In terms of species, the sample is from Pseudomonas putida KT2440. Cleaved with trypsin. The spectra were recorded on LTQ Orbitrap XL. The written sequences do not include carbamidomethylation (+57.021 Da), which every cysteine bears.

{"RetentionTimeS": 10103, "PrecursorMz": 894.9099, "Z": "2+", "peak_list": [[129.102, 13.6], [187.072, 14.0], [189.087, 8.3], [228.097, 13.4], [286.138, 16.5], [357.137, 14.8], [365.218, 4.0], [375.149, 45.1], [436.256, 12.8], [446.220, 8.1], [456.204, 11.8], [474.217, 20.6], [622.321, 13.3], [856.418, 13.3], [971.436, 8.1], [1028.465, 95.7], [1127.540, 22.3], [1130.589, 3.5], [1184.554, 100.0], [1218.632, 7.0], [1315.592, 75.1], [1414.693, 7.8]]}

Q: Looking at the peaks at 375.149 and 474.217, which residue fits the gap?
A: The match is valine (V): gap 99.068, residue mass 99.068.

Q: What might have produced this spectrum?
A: STGEVMGVGDSFGEAFAK
Confidence: firm

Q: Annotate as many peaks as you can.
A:
1184.554 y12
1028.465 y10
1315.592 y13
375.149 b4
1127.540 y11
474.217 b5
286.138 internal-GEV
357.137 b4-H2O
187.072 internal-GE
129.102 y1-H2O
228.097 b3-H2O
856.418 y8
622.321 y6
436.256 y4
456.204 b5-H2O
189.087 b2
446.220 a5
971.436 y9
365.218 y3